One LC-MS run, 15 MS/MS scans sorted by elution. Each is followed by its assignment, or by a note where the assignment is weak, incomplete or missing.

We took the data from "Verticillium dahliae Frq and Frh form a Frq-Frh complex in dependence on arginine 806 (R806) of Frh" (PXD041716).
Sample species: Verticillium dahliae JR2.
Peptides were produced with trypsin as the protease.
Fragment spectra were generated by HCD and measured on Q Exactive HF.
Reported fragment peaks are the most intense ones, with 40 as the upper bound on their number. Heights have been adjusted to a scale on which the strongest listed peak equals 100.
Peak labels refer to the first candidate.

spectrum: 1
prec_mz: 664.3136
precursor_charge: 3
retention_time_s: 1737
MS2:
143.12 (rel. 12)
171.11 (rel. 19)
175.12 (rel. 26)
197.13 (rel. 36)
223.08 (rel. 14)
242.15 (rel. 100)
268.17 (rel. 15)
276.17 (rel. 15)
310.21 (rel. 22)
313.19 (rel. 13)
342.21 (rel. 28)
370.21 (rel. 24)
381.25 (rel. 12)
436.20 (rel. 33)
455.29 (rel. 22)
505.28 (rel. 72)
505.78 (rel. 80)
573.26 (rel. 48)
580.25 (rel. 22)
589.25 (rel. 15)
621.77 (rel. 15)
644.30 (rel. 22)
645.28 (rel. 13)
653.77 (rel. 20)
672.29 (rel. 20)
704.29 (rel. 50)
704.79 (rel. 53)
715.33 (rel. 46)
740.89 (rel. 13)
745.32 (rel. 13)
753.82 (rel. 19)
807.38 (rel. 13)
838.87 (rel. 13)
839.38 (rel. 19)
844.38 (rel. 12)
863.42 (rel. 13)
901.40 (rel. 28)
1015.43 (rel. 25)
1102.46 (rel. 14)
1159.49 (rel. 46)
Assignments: 242.15 -> b3, 704.79 -> y13^2+ isotope, 704.29 -> y13^2+, 573.26 -> y4, 715.33 -> y6, 1159.49 -> y11, 436.20 -> y3, 901.40 -> y8, 342.21 -> a5, 175.12 -> y1, 1015.43 -> y9, 370.21 -> b5, 580.25 -> y11^2+, 644.30 -> y5, 672.29 -> y13-CH4SO^2+, 653.77 -> y12^2+, 839.38 -> y16^2+ isotope, 171.11 -> internal GL, 753.82 -> y14^2+, 276.17 -> y2, 621.77 -> y12-CH4SO^2+, 1102.46 -> y10, 838.87 -> y16^2+, 313.19 -> b4, 745.32 -> y14-NH3^2+, 844.38 -> y7, 143.12 -> internal GL-CO
Top hit: AGLAGLVTM[+15.9949]GSNGEAAHC[+57.0215]TR as its M+2 isotope
Assignment confidence: 0.99
Lower-ranked matches: none
Formula: C79H133N27O29S2; Calculated mass: 1987.9204 Da; Organism: Verticillium dahliae

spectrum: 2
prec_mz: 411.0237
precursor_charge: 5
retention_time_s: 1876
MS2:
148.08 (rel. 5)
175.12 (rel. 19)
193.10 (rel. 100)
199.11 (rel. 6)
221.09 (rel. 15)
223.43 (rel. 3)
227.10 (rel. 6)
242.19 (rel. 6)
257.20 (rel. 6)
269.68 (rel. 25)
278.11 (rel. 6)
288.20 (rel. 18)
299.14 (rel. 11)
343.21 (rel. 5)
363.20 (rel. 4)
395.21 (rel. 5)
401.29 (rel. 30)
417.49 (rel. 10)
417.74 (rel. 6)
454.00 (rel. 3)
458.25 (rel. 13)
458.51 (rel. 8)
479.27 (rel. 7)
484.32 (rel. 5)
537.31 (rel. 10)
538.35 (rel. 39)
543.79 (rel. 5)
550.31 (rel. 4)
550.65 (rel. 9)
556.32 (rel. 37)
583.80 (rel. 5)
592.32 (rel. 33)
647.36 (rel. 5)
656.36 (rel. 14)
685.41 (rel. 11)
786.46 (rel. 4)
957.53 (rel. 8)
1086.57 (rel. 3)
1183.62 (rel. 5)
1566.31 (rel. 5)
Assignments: 193.10 -> a2, 538.35 -> y4, 556.32 -> y15^3+, 592.32 -> y10^2+, 401.29 -> y3, 269.68 -> y4^2+, 175.12 -> y1, 288.20 -> y2, 221.09 -> b2, 656.36 -> y11^2+, 685.41 -> y5, 537.31 -> y14^3+, 957.53 -> y8, 479.27 -> y8^2+, 257.20 -> internal KK, 242.19 -> internal LK, 278.11 -> internal YGG, 227.10 -> internal PE, 199.11 -> internal PE-CO, 583.80 -> y10-NH3^2+, 343.21 -> y5^2+, 1183.62 -> y10, 543.79 -> y9^2+, 395.21 -> y10^3+, 647.36 -> y11-H2O^2+, 786.46 -> y6, 1086.57 -> y9
Top hit: GYYGGLKKPEGNTFHILR as its M+1 isotope
Assignment confidence: 0.99
Lower-ranked matches: none
Formula: C95H144N26O25; Calculated mass: 2049.0796 Da

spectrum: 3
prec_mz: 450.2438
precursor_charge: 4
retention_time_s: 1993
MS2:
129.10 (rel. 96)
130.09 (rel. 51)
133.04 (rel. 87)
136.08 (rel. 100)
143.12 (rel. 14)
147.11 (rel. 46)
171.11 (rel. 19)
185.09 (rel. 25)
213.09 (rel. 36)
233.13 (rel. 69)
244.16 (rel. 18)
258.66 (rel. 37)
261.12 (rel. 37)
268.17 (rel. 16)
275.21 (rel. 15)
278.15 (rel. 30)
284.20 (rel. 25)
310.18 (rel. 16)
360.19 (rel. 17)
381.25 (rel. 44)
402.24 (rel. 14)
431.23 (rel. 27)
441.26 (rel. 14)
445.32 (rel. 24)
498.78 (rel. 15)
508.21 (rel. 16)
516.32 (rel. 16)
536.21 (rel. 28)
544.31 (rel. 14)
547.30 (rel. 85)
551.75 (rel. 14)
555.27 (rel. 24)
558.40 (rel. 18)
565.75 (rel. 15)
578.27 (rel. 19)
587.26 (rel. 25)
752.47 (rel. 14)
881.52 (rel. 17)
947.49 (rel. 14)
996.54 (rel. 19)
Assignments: 136.08 -> imm. Y, 129.10 -> y1-H2O, 133.04 -> imm. C(cam), 547.30 -> y10^2+, 233.13 -> internal PY-CO, 130.09 -> y1-NH3, 147.11 -> y1, 381.25 -> b4, 261.12 -> internal PY, 213.09 -> internal PD, 536.21 -> internal PDEGH, 284.20 -> b3, 185.09 -> internal PD-CO, 445.32 -> y4, 996.54 -> y9, 171.11 -> b2, 558.40 -> y5, 881.52 -> y8, 516.32 -> a5, 275.21 -> y2, 498.78 -> y9^2+, 544.31 -> b5, 752.47 -> y7, 441.26 -> y8^2+, 143.12 -> a2
Top hit: VALPYC[+57.0215]PDEGHIGLKK as its M+1 isotope
Assignment confidence: 0.99
Lower-ranked matches: none
Formula: C81H129N21O23S; Calculated mass: 1795.9291 Da

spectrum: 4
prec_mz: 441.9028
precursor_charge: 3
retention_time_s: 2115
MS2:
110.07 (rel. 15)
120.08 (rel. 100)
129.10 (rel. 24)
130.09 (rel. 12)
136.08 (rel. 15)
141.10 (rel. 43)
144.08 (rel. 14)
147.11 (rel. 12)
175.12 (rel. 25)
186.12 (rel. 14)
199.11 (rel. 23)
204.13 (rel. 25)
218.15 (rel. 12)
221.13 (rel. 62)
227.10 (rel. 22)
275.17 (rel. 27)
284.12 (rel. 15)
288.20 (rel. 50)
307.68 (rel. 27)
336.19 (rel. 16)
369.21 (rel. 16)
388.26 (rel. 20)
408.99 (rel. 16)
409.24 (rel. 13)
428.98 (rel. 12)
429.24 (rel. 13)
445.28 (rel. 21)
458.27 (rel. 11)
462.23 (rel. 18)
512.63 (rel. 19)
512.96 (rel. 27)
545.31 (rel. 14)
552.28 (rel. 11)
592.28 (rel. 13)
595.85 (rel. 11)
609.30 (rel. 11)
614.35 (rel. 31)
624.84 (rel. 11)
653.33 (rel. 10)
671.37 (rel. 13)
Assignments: 120.08 -> imm. F, 614.35 -> y6, 307.68 -> y6^2+, 129.10 -> y1-H2O, 388.26 -> y4, 462.23 -> b3, 284.12 -> internal PEG, 186.12 -> b1, 592.28 -> b4-NH3, 147.11 -> y1, 130.09 -> y1-NH3, 218.15 -> y2, 609.30 -> b4
Top hit: [+57.0215]-KFEFTPEGIAK
Assignment confidence: 0.40
Lower-ranked matches: K[+57.0215]FEFTPEGIAK, probability 0.25
Localization is not certain.

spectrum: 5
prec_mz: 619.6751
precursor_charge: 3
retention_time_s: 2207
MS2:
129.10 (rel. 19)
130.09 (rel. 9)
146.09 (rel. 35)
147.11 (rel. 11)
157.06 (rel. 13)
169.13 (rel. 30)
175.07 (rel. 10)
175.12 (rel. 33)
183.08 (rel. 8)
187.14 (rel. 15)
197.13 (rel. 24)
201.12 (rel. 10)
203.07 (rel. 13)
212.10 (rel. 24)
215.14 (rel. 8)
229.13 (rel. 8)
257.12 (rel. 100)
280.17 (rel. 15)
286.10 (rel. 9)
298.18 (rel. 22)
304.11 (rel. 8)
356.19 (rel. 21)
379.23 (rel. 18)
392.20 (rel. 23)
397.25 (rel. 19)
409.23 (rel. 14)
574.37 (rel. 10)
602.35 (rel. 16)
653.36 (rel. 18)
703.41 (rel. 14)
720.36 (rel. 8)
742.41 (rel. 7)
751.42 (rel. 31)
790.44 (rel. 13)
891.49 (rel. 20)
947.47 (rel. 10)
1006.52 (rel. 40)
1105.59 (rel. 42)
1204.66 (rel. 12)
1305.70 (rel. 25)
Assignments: 257.12 -> b2, 1105.59 -> y10, 1006.52 -> y9, 175.12 -> y1, 751.42 -> y14^2+, 169.13 -> internal VP-CO, 1305.70 -> y12, 197.13 -> internal VP, 298.18 -> internal PVT, 356.19 -> b3, 891.49 -> y8, 397.25 -> internal VPVT, 653.36 -> b6, 280.17 -> internal PVT-H2O, 703.41 -> y6, 790.44 -> y7, 1204.66 -> y11, 201.12 -> internal VT, 574.37 -> y5, 286.10 -> internal DTS-H2O, 304.11 -> internal DTS, 229.13 -> a2, 742.41 -> y14-H2O^2+
Top hit: [+57.0215]-AQVPVTVVDTSEASLKR
Assignment confidence: 0.70
Lower-ranked matches: none

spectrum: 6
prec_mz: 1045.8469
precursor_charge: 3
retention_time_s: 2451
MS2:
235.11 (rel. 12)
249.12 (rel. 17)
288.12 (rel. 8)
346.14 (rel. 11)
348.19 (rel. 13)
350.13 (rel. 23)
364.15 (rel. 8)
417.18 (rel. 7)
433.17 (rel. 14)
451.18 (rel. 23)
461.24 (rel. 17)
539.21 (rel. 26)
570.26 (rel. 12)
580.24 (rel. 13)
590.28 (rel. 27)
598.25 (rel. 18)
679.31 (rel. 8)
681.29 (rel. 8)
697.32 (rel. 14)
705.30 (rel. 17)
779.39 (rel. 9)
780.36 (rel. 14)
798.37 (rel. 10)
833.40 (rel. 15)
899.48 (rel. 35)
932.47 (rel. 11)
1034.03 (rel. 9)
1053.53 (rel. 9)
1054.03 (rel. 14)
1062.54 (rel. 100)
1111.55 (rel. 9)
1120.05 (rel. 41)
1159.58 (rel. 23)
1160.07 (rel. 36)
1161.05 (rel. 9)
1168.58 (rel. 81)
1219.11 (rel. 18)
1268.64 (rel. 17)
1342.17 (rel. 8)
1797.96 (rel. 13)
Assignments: 1062.54 -> y21^2+, 1168.58 -> y23^2+, 1120.05 -> y22^2+, 1160.07 -> y23-NH3^2+, 899.48 -> y17^2+, 590.28 -> y6, 539.21 -> internal PN[+0.9840]GPGD, 451.18 -> b4, 1159.58 -> y23-H2O^2+, 350.13 -> b3, 598.25 -> b5, 1219.11 -> y24^2+, 1268.64 -> y25^2+, 705.30 -> y7, 461.24 -> y5, 249.12 -> internal TF, 833.40 -> y8, 780.36 -> b7-H2O, 1054.03 -> y21-NH3^2+, 697.32 -> b6, 433.17 -> b4-H2O, 1797.96 -> y17, 348.19 -> internal TFV, 580.24 -> b5-H2O, 235.11 -> b2, 570.26 -> a5, 932.47 -> y9, 346.14 -> internal DTF-H2O, 798.37 -> b7, 1034.03 -> y20^2+, 1111.55 -> y22-NH3^2+, 1053.53 -> y21-H2O^2+, 364.15 -> internal DTF, 1342.17 -> y26^2+, 679.31 -> b6-H2O, 288.12 -> internal ADT
Top hit: YADTFVTPN[+0.9840]GPGDARPTAQQIVKDEGAEGK as its M+2 isotope
Assignment confidence: 0.90
Lower-ranked matches: none
Formula: C135H209N37O49; Calculated mass: 3132.5000 Da

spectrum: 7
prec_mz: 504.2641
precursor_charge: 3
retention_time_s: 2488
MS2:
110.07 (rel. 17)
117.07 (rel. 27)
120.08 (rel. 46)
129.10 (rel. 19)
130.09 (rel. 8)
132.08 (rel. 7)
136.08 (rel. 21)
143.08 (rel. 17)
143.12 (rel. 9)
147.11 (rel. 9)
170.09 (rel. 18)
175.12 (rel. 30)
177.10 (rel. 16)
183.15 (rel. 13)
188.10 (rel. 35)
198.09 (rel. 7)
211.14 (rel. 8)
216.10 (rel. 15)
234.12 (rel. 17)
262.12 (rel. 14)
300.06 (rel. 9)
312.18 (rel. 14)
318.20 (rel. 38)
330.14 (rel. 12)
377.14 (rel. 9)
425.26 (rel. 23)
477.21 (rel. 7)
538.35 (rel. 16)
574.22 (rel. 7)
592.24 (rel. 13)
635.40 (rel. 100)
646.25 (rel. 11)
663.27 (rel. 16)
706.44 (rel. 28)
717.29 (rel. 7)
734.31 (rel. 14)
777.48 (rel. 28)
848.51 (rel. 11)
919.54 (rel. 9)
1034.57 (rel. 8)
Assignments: 635.40 -> y5, 120.08 -> imm. F, 318.20 -> y5^2+, 188.10 -> a2, 175.12 -> y1, 777.48 -> y7, 706.44 -> y6, 117.07 -> a1, 425.26 -> y3, 110.07 -> imm. H, 143.08 -> internal AA, 234.12 -> internal NF-CO, 663.27 -> b6, 538.35 -> y4, 216.10 -> b2, 312.18 -> y2, 734.31 -> b7, 262.12 -> internal NF, 592.24 -> b5, 183.15 -> internal PL-CO, 330.14 -> b3, 848.51 -> y8, 646.25 -> b6-NH3, 919.54 -> y9, 377.14 -> internal NFD, 211.14 -> internal PL, 1034.57 -> y10, 717.29 -> b7-NH3, 574.22 -> b5-H2O, 198.09 -> b2-H2O, 477.21 -> b4
Top hit: [+57.0215]-SANFDAAAAPLLHR
Assignment confidence: 0.75
Lower-ranked matches: none

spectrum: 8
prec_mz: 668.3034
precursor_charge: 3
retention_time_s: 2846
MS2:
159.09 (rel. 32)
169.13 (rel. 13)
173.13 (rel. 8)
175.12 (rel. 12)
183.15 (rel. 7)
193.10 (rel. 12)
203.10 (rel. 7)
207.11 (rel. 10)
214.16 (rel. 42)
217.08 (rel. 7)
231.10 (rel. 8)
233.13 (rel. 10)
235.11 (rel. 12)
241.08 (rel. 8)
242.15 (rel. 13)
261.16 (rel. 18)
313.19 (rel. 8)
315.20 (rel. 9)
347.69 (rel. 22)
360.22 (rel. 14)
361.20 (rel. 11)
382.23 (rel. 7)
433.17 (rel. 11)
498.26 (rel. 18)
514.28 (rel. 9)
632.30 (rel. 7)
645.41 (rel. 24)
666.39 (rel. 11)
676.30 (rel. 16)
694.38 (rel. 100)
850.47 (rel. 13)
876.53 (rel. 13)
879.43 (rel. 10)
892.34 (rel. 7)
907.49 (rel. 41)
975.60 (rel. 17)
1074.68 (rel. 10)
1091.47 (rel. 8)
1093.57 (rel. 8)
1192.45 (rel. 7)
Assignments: 694.38 -> y5, 907.49 -> y8, 159.09 -> imm. W, 347.69 -> y5^2+, 498.26 -> y3, 850.47 -> y7, 175.12 -> y1, 361.20 -> y2, 1093.57 -> y9, 241.08 -> b2-NH3, 892.34 -> b8-H2O, 1192.45 -> b11-H2O, 217.08 -> internal SE
Top hit: QEGYSEESWGGVPVHWR
Assignment confidence: 0.90
Lower-ranked matches: none
Formula: C90H123N25O28; Calculated mass: 2001.8969 Da

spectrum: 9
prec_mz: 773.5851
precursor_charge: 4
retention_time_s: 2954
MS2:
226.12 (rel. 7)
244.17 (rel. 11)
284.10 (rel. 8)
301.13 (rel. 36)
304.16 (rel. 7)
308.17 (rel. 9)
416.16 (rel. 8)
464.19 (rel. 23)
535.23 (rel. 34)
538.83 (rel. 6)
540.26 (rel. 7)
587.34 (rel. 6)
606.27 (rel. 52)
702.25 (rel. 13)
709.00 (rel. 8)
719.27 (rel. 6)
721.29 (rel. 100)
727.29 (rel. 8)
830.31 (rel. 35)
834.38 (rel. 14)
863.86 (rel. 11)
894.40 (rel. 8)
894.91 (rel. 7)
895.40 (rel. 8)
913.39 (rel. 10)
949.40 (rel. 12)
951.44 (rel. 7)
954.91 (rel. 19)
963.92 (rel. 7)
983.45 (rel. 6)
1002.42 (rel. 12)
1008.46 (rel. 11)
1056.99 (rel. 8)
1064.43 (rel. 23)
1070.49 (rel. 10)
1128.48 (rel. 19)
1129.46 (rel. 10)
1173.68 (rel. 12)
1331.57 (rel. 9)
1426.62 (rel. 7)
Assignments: 721.29 -> y6, 606.27 -> y5, 301.13 -> b2, 830.31 -> b7, 535.23 -> y4, 464.19 -> y3, 1064.43 -> y9, 1128.48 -> b20^2+, 954.91 -> b17-H2O^2+, 834.38 -> y7, 702.25 -> b6, 949.40 -> y8, 863.86 -> b15^2+, 913.39 -> b16^2+, 308.17 -> internal GHI, 727.29 -> b13^2+, 416.16 -> b3, 226.12 -> internal QP, 963.92 -> b17^2+, 304.16 -> y2
Top hit: YHN[+0.9840]GNDQPQGFGHIC[+57.0215]VTVDDIDAAC[+57.0215]ER as its M+2 isotope
Assignment confidence: 0.90
Lower-ranked matches: none
Formula: C128H189N39O47S2; Calculated mass: 3088.3039 Da

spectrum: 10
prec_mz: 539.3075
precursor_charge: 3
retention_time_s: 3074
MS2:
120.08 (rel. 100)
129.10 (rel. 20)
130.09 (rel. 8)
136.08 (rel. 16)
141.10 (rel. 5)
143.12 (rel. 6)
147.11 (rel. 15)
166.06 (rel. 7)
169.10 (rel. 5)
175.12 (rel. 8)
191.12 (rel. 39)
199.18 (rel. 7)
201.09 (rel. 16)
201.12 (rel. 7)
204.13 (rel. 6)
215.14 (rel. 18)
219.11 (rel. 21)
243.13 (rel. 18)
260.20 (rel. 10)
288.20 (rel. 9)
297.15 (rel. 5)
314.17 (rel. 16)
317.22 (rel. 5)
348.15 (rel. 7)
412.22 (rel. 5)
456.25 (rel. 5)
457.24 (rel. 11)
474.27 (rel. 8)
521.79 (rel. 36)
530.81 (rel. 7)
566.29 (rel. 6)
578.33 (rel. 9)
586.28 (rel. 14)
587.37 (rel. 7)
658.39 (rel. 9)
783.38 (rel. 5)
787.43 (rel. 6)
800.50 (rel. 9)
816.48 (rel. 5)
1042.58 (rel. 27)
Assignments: 120.08 -> imm. F, 191.12 -> a2, 521.79 -> y8^2+, 1042.58 -> y8, 219.11 -> b2, 129.10 -> y1-H2O, 215.14 -> internal EL-CO, 243.13 -> internal EL, 314.17 -> internal AEL, 201.09 -> internal AE, 147.11 -> y1, 260.20 -> y2, 578.33 -> y9^2+, 130.09 -> y1-NH3, 348.15 -> b3, 783.38 -> internal PEK[+57.0215]IEE, 816.48 -> y6, 412.22 -> internal PEK[+57.0215]
Top hit: FAELLPEK[+57.0215]IEEIK
Assignment confidence: 0.45
Lower-ranked matches: FAELLPEKIEE[+57.0215]IK, probability 0.15; FAELLPEKIE[+57.0215]EIK, probability 0.10
Localization is not certain.

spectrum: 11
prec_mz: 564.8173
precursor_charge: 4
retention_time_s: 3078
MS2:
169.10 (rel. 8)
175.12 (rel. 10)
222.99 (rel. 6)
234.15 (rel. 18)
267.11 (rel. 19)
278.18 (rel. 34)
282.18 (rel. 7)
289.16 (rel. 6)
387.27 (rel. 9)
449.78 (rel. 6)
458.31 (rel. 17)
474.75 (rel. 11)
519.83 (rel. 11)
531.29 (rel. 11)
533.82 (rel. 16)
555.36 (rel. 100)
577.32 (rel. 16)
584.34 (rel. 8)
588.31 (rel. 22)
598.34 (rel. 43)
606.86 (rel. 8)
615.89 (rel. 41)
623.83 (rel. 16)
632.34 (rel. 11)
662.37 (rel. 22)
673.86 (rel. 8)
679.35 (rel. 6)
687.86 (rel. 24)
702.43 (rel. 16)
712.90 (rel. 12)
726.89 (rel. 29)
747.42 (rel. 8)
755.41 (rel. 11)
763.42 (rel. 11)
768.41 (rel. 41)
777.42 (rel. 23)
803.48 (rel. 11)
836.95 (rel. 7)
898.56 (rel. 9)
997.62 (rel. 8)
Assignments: 555.36 -> y5, 598.34 -> b10^2+, 768.41 -> b13-H2O^2+, 278.18 -> y5^2+, 726.89 -> b12^2+, 777.42 -> b13^2+, 662.37 -> b11^2+, 458.31 -> y4, 533.82 -> b9^2+, 702.43 -> y6, 803.48 -> y7, 175.12 -> y1, 387.27 -> y3, 169.10 -> internal PA, 282.18 -> internal PAI
Top hit: RIELRPTSIEQETFPAIVR as its M+1 isotope
Assignment confidence: 0.99
Lower-ranked matches: none
Formula: C100H167N29O30; Calculated mass: 2254.2434 Da; Organism: Verticillium dahliae

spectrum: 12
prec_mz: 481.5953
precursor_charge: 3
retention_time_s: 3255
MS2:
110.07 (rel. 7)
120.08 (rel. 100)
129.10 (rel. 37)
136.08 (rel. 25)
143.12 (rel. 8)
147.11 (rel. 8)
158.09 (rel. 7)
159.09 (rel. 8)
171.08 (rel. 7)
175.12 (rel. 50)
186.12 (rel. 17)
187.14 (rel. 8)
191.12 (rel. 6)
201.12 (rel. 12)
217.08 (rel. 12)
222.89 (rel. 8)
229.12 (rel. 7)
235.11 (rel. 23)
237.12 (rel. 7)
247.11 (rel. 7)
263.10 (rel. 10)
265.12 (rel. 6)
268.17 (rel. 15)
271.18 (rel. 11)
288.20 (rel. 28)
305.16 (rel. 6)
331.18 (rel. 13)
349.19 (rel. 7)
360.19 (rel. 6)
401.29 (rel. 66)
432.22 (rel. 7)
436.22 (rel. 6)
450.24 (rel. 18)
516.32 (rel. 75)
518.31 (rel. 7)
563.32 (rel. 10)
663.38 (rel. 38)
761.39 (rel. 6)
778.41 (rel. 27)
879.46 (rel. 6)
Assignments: 120.08 -> imm. F, 516.32 -> y4, 401.29 -> y3, 175.12 -> y1, 663.38 -> y5, 288.20 -> y2, 778.41 -> y6, 136.08 -> imm. Y, 235.11 -> internal DF-CO, 450.24 -> b4, 186.12 -> b2, 331.18 -> b3-H2O, 217.08 -> internal TD, 201.12 -> internal DL-CO, 271.18 -> y2-NH3, 563.32 -> b5, 263.10 -> internal DF, 158.09 -> y1-NH3, 349.19 -> b3, 432.22 -> b4-H2O, 247.11 -> internal YT-H2O, 229.12 -> internal DL, 237.12 -> internal YT-CO, 761.39 -> b7-H2O, 265.12 -> internal YT, 879.46 -> y7
Top hit: GKYTLTDFDLLR as its M+1 isotope
Assignment confidence: 0.99
Lower-ranked matches: none
Formula: C66H104N16O20; Calculated mass: 1440.7613 Da; Organism: Verticillium dahliae

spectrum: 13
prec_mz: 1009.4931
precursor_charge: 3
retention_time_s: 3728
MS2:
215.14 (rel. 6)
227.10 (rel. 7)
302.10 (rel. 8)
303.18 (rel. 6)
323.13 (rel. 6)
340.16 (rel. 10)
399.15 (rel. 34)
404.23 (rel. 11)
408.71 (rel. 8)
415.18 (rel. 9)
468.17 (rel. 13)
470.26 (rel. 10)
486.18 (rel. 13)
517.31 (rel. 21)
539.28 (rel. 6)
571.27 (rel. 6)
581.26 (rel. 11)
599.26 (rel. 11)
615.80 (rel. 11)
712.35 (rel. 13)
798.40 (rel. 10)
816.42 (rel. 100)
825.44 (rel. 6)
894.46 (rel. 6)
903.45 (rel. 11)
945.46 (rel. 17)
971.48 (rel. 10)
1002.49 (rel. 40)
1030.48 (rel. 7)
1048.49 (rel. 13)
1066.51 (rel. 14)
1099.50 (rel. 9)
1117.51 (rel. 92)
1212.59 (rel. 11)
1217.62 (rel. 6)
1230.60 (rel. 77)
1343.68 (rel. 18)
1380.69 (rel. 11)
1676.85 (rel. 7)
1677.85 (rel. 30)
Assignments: 816.42 -> y8, 1117.51 -> y11, 1230.60 -> y12, 1002.49 -> y10, 399.15 -> internal PEGD, 517.31 -> y5, 1343.68 -> y13, 945.46 -> y9, 1066.51 -> b11-H2O, 486.18 -> internal PEGDS, 404.23 -> y4, 903.45 -> b10-H2O, 599.26 -> internal PEGDSL, 615.80 -> y12^2+, 1212.59 -> y12-H2O, 470.26 -> b5-H2O, 971.48 -> y19^2+, 1099.50 -> y11-H2O, 415.18 -> internal LN[+0.9840]GE, 408.71 -> y8^2+, 302.10 -> internal EGD, 227.10 -> internal PE, 215.14 -> b2, 571.27 -> internal PSDITG, 303.18 -> y3
Top hit: TLTTASTSASYPEGDSLILN[+0.9840]GEPSDITGAR as its M+1 isotope
Assignment confidence: 0.90
Lower-ranked matches: none
Formula: C127H205N33O52; Calculated mass: 3024.4411 Da

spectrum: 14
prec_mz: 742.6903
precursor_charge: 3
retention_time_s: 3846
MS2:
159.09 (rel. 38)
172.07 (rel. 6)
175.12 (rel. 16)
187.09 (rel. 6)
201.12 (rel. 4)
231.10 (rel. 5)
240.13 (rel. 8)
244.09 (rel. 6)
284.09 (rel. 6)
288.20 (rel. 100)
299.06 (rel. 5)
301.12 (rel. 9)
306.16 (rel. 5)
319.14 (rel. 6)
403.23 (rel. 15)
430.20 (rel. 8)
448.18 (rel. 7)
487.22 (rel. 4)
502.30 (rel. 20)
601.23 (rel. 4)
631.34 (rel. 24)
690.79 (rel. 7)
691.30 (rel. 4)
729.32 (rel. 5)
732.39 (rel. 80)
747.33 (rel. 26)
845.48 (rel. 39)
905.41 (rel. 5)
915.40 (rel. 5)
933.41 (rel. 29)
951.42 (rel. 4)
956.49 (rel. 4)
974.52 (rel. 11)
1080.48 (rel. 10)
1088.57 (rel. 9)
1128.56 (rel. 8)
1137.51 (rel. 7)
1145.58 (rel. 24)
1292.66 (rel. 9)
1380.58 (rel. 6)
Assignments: 288.20 -> y2, 732.39 -> y6, 845.48 -> y7, 159.09 -> imm. W, 933.41 -> b8, 747.33 -> b7, 1145.58 -> y10, 631.34 -> y5, 502.30 -> y4, 175.12 -> y1, 403.23 -> y3, 974.52 -> y8, 1080.48 -> b9, 1088.57 -> y9, 1292.66 -> y11, 301.12 -> internal GNE, 1128.56 -> y10-NH3, 430.20 -> b4, 240.13 -> b2-H2O, 448.18 -> internal FGNE, 1137.51 -> b10, 690.79 -> b12^2+, 244.09 -> internal NE, 172.07 -> internal GN, 319.14 -> internal FGN, 1380.58 -> b12, 729.32 -> b7-H2O, 905.41 -> a8, 231.10 -> internal TE, 915.40 -> b8-H2O, 487.22 -> b5
Top hit: KEGDGPYWFGNELTEVDIR as its M+1 isotope
Assignment confidence: 0.99
Lower-ranked matches: none
Formula: C100H145N25O33; Calculated mass: 2224.0437 Da; Organism: Verticillium dahliae

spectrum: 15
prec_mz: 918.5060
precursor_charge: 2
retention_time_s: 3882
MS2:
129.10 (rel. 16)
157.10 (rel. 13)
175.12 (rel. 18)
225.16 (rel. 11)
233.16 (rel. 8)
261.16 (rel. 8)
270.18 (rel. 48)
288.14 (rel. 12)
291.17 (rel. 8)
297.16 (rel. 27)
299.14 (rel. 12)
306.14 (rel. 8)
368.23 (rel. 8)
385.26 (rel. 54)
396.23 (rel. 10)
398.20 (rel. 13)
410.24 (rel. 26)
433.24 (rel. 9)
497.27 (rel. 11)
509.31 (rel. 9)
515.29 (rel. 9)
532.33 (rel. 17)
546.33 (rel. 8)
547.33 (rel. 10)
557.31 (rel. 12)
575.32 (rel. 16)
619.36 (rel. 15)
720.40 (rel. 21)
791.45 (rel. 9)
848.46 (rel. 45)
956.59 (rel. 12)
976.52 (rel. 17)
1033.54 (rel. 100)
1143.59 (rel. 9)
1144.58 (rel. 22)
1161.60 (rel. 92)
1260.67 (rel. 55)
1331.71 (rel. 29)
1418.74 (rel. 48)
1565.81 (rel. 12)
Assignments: 1033.54 -> y10, 1161.60 -> y11, 1260.67 -> y12, 385.26 -> y3, 270.18 -> b3, 1418.74 -> y14, 848.46 -> y8, 1331.71 -> y13, 1144.58 -> y11-NH3, 720.40 -> y6, 175.12 -> y1, 976.52 -> y9, 532.33 -> y4, 575.32 -> b6, 129.10 -> a2, 619.36 -> y5, 157.10 -> b2, 1565.81 -> y15, 557.31 -> b6-H2O, 288.14 -> internal FSA-H2O, 547.33 -> a6, 791.45 -> y7, 1143.59 -> y11-H2O, 306.14 -> internal FSA, 233.16 -> internal LF-CO, 368.23 -> y3-NH3, 261.16 -> internal LF
Top hit: GVLFSAVQGQGATSFPLR as its M+1 isotope
Assignment confidence: 0.90
Lower-ranked matches: none
Formula: C83H131N23O24; Calculated mass: 1833.9737 Da